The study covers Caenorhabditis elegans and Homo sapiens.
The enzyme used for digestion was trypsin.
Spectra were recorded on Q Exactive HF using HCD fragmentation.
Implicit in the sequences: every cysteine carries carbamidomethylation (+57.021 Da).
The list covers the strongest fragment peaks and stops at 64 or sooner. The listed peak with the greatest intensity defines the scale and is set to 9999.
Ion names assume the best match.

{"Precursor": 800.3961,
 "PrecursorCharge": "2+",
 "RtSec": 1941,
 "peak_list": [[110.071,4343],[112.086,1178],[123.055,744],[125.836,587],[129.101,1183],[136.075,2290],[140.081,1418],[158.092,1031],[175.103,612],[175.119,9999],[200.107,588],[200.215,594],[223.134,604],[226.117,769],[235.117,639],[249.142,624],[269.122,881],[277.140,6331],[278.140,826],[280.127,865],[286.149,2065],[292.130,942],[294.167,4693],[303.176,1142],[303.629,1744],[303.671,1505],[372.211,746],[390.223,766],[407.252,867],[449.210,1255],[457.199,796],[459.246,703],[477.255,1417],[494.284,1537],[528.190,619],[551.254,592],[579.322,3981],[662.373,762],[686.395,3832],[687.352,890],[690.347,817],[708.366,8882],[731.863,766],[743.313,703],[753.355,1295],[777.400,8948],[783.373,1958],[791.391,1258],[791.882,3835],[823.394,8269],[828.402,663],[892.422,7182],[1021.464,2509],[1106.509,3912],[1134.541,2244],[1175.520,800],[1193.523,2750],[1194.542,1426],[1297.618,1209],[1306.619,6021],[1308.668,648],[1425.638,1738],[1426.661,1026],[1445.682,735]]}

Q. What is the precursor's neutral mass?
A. Mass (neutral) 1598.778 Da, computed as (m/z − 1.00728) × 2.

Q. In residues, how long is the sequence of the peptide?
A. 13 residues.

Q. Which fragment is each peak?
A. 175.119 is y(1), 303.176 is y(2), 579.322 is y(4), 708.366 is y(5), 823.394 is y(6), 1106.509 is y(9), 1193.523 is y(10), 1306.619 is y(11), 731.863 is y(12)++, 294.167 is b(2), 407.252 is b(3), 494.284 is b(4), 662.373 is b(6), 777.400 is b(7), 892.422 is b(8), 1021.464 is b(9), 1134.541 is b(10), 1297.618 is b(11), 158.092 is y(1)-NH3, 286.149 is y(2)-NH3, 449.210 is y(3)-NH3, 690.347 is y(5)-H2O, 1175.520 is y(10)-H2O, 1445.682 is y(12)-NH3, 277.140 is b(2)-NH3, 390.223 is b(3)-NH3, 477.255 is b(4)-NH3, 791.391 is parent-H2O++, 791.882 is parent-NH3++, 292.130 is int(YQ), 528.190 is int(PADDE), 110.071 is immonium H, 112.086 is immonium R-NH3, 136.075 is immonium Y

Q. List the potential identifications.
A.
1) HRLSPADDELYQR, probability 99%

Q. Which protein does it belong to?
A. NADH dehydrogenase [ubiquinone] 1 alpha subcomplex assembly factor 3 (NDUFAF3, Q9BU61, Homo sapiens), residues 32 to 44.

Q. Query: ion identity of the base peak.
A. Assignment for m/z 175.119: y(1), i.e. the last residue (R), charge 1+.